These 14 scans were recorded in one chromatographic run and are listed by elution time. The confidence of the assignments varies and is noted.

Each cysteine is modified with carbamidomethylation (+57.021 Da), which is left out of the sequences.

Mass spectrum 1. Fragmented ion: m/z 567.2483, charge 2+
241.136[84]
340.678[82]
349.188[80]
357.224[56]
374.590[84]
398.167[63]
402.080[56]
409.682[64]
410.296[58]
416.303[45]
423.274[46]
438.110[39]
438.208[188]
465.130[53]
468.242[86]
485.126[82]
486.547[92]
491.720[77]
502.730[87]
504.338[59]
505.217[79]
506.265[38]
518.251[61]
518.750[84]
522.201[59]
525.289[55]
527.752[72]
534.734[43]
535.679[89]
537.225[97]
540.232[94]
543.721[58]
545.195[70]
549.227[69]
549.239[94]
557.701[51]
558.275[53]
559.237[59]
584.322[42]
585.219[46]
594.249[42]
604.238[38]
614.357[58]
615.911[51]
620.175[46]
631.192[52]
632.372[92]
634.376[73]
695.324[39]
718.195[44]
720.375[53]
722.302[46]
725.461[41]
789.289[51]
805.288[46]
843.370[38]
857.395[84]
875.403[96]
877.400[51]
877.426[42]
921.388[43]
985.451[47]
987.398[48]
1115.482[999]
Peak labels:
416.303: y3+ +LRK
632.372: y5+ +ES
875.403: y6+ +Y(ph)
438.208: y6++
502.730: y7++ +E
718.195: b5+
987.398: b7+ +LR
614.357: y5-H2O+
857.395: y6-H2O+
518.251: precursor-H3PO4++
Peptide: EEY(ph)ESLRK (99%)
Bonds covered: 5 of 7
Observed mass: 1132.482 Da

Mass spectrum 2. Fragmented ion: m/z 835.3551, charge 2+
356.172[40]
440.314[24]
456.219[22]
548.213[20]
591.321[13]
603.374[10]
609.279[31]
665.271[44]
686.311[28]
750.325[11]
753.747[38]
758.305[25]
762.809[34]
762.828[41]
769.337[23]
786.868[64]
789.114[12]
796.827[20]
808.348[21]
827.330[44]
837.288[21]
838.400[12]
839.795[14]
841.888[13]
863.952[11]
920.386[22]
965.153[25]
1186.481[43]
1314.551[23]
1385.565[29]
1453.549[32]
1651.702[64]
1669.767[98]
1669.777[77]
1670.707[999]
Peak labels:
548.213: y4+
920.386: y8+
1186.481: y10+ +HE
1314.551: y11+ +Q
1385.565: y12+ +A
356.172: b3+ +FHA
750.325: b6+ +QHE
Peptide: FHAQHEGESVSY(ph)AK (80%); or FHAQHEGESVS(ph)YAK (10%)
Observed mass: 1668.696 Da

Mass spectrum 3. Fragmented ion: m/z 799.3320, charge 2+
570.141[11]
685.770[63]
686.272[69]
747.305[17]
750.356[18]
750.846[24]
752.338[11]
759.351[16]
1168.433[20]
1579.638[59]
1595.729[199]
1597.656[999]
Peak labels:
685.770: y11++
1168.433: b9+
750.356: precursor-H3PO4++
1597.656: precursor+
686.272: y11++ isotope
Peptide: NLPSGY(ph)GY(ph)RPASR (35%); or NLPS(ph)GY(ph)GYRPASR (10%); or NLPS(ph)GYGY(ph)RPASR (5%); or NLPSGYGY(ph)RPAS(ph)R (5%)
Observed mass: 1596.649 Da

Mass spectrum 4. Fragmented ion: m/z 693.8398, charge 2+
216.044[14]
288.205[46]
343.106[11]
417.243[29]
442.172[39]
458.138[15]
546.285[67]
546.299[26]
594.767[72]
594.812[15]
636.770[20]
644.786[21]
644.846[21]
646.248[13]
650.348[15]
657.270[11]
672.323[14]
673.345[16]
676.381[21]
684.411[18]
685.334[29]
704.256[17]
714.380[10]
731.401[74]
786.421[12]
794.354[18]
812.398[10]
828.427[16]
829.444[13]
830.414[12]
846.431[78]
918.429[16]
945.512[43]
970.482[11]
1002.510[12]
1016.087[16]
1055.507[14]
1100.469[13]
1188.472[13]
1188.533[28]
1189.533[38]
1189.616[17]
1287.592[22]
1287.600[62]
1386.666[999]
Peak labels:
288.205: y2+ +IR
417.243: y3+ +E
546.285: y4+ +E
731.401: y6+ +GK
846.431: y7+ +D
945.512: y8+ +V
1188.533: y9+ +Y(ph)
594.767: y9++
1287.600: y10+ +V
442.172: b3+ +VVY(ph)
714.380: y6-NH3+
828.427: y7-H2O+
644.846: precursor-H3PO4++
685.334: precursor-NH3++
1386.666: precursor+
1189.533: y9+ isotope
Peptide: VVY(ph)VDGKEEIR (99%)
Bonds covered: 8 of 10
Observed mass: 1385.665 Da

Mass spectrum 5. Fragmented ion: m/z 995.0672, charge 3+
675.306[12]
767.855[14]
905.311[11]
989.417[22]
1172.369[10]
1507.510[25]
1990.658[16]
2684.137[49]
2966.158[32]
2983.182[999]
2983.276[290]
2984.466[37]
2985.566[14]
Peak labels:
675.306: y13++
2983.182: precursor+
Peptide: YCTETSGVHGDS(ph)PYGSGTMDTHSLESK (25%); or YCTETSGVHGDSPY(ph)GSGTMDTHSLESK (10%); or Y(ph)CTETSGVHGDSPYGSGTMDTHSLESK (5%); or YCTETS(ph)GVHGDSPYGSGTMDTHSLESK (5%)
Observed mass: 2982.180 Da

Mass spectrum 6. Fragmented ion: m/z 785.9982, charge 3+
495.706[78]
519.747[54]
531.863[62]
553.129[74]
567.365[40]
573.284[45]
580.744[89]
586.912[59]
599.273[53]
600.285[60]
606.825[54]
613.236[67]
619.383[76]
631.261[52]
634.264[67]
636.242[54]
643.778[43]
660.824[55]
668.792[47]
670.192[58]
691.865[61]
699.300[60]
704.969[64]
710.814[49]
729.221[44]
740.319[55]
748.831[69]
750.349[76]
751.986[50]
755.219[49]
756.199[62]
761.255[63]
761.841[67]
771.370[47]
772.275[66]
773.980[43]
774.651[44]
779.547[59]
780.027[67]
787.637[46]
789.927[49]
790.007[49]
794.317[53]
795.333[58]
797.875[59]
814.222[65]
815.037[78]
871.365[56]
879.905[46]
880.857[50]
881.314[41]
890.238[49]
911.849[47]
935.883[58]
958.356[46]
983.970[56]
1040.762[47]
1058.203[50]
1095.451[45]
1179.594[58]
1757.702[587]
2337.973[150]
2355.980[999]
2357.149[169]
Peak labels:
580.744: y11++
631.261: y12++ +T
1757.702: y16+
935.883: y17++ +L
704.969: y19+++ +QN
599.273: b5+
1095.451: b9+
Peptide: DQQNLPY(ph)GVTPAS(ph)PSGHSQGR (25%); or DQQNLPY(ph)GVTPASPSGHS(ph)QGR (15%); or DQQNLPY(ph)GVTPASPS(ph)GHSQGR (15%)
Observed mass: 2354.973 Da

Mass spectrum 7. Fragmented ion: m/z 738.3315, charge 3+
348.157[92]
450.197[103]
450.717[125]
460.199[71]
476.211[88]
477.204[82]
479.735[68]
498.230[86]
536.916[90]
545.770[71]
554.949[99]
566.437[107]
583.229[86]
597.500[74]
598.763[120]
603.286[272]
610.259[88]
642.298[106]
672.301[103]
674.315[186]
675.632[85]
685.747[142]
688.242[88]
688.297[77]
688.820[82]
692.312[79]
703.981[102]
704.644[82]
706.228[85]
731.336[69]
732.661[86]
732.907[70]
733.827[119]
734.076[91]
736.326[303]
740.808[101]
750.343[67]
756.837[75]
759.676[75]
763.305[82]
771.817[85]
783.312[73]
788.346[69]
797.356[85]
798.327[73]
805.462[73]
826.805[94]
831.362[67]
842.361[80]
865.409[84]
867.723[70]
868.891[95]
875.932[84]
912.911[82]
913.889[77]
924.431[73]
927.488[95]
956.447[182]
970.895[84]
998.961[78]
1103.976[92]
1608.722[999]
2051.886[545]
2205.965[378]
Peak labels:
927.488: y8+
692.312: y12++
1608.722: y14+ +PQ
868.891: y15++ +Q
348.157: b3+ +EAF
477.204: b4+ +E
924.431: y16-H2O++
732.661: precursor-NH3+++
476.211: internal AFEQ
Peptide: EAFEQPQTSST(ph)PPRDLDSK (55%); or EAFEQPQTSS(ph)TPPRDLDSK (15%); or EAFEQPQTS(ph)STPPRDLDSK (10%); or EAFEQPQT(ph)SSTPPRDLDSK (5%)
Observed mass: 2211.973 Da

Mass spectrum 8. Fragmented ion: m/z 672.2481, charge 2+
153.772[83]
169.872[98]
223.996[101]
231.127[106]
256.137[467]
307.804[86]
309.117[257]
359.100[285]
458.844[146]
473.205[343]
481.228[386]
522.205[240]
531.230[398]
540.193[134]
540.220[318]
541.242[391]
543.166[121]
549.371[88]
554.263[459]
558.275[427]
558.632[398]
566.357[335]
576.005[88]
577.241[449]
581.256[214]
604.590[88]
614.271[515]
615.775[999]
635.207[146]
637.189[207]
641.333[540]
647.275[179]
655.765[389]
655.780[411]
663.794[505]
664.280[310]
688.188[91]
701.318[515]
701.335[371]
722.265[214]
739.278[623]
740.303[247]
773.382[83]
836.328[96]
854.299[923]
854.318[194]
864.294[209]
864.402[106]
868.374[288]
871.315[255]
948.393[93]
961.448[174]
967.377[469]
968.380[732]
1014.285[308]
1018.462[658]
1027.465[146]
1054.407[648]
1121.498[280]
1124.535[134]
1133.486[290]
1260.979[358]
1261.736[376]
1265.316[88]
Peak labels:
739.278: y5+
854.299: y6+ +D
967.377: y7+ +L
1054.407: y8+ +S
635.207: y4-NH3+
359.100: b3-H2O+
Peptide: ECSLDSDY(ph)FK (90%)
Bonds covered: 4 of 9
Observed mass: 1342.482 Da

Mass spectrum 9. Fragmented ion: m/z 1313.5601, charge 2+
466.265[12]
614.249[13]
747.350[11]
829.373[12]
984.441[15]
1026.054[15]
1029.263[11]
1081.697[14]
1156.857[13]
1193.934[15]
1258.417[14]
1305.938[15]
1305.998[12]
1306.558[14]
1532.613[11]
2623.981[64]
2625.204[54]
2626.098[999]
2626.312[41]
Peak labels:
829.373: b9+
1258.417: y12-NH3+
2626.098: precursor+
Peptide: GTEAGQVGEPGIPTGEAGPSCSS(ph)ASDK (15%); or GTEAGQVGEPGIPTGEAGPSCSSAS(ph)DK (15%); or GTEAGQVGEPGIPTGEAGPSCS(ph)SASDK (15%); or GTEAGQVGEPGIPTGEAGPS(ph)CSSASDK (15%)
Observed mass: 2625.106 Da

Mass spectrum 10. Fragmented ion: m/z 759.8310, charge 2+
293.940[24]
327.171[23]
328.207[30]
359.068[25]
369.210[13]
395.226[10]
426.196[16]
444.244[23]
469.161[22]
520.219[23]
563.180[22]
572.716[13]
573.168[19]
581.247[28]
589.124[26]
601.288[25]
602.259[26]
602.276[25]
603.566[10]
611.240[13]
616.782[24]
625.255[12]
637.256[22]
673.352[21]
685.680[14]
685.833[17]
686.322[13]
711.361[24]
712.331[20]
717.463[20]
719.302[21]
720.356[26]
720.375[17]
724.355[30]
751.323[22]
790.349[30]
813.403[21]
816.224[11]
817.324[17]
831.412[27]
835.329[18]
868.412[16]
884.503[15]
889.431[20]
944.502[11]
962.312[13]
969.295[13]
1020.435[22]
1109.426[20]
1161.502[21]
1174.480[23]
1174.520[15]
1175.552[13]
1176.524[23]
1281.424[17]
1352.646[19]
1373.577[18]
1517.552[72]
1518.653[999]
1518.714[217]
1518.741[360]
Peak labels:
719.302: y5+
962.312: y6+ +Y(ph)
1174.480: y8+ +VL
444.244: b4+
572.716: b8++
327.171: b3-H2O+
751.323: precursor-NH3++
1518.653: precursor+
Peptide: KSEVLY(ph)Y(ph)TVEK (75%); or KSEVLY(ph)YT(ph)VEK (15%)
Observed mass: 1517.647 Da

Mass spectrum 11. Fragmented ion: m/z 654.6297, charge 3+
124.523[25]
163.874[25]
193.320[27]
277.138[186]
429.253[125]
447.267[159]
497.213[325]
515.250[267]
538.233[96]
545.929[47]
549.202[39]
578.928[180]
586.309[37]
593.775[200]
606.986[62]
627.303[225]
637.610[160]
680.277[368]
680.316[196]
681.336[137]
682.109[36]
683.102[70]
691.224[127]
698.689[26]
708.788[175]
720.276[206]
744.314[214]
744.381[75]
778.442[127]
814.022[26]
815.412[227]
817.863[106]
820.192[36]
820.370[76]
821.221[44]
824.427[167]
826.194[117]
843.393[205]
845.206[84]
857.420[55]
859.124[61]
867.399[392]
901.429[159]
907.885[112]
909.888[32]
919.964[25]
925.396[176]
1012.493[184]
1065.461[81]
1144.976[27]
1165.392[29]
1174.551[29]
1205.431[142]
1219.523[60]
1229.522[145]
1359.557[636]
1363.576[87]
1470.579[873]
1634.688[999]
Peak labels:
901.429: y8+
515.250: y9++ +Q
1359.557: y11+ +SY(ph)
680.277: y11++
744.314: y12++ +Q
1634.688: y13+ +F
1219.523: b10+
1470.579: y12-NH3+
Peptide: LDVFQSY(ph)QSATHEQTK (90%)
Bonds covered: 6 of 15
Observed mass: 1960.867 Da

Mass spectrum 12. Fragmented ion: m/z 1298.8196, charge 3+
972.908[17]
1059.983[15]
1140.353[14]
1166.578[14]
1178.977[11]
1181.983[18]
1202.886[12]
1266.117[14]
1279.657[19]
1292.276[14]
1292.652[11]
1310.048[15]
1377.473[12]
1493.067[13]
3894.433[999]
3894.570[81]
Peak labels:
1377.473: y10+
3894.433: precursor+
Peptide: GSAPHSESDLPEQEEEILGS(ph)DDDEQEDPNDY(ph)CK (20%); or GSAPHS(ph)ESDLPEQEEEILGSDDDEQEDPNDY(ph)CK (10%); or GSAPHSES(ph)DLPEQEEEILGSDDDEQEDPNDY(ph)CK (10%); or GS(ph)APHSESDLPEQEEEILGSDDDEQEDPNDY(ph)CK (10%)
Observed mass: 3893.437 Da

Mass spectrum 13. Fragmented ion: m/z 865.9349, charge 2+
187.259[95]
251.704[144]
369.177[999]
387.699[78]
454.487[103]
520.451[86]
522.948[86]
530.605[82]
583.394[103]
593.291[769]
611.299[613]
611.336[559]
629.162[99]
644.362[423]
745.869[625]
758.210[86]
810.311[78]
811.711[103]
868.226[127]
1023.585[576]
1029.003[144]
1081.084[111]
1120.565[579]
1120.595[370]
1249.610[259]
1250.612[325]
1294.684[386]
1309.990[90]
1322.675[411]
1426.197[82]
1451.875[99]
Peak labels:
644.362: y6+
1120.565: y10+
1249.610: y11+ +E
611.299: b6+
593.291: b6-H2O+
369.177: internal PAAE
1250.612: y11+ isotope
Peptide: ELPAAEPVLS(ph)PLEGTK (60%)
Observed mass: 1729.855 Da

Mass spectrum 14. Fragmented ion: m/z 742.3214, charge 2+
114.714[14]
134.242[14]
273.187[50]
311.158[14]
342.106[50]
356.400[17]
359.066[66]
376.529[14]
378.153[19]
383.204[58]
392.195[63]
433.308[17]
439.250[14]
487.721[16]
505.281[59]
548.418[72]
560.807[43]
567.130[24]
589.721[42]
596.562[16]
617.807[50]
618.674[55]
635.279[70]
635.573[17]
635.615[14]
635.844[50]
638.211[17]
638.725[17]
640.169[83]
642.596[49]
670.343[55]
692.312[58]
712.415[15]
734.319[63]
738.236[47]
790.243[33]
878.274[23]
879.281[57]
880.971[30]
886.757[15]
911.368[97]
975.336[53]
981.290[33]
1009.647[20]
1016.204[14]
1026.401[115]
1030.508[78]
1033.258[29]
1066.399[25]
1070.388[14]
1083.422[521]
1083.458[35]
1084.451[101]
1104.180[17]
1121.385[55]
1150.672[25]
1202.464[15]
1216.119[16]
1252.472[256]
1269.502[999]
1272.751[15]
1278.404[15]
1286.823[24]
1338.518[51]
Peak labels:
392.195: y3+ +NMK
505.281: y4+ +I
911.368: y6+ +Y(ph)Y
1026.401: y7+ +D
1083.422: y8+ +G
1269.502: y9+ +W
1066.399: y8-NH3+
1252.472: y9-NH3+
383.204: b3-H2O+
359.066: internal DY(ph)
Peptide: TLWGDY(ph)YINMK (60%); or TLWGDYY(ph)INMK (40%)
Observed mass: 1482.628 Da

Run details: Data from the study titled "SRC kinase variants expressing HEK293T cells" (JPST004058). The sample is from Homo sapiens. Experimental condition: strain: HEK293T; material: cell lysate; extract: TiO2 phosphopeptide enrichment. The protease here was trypsin.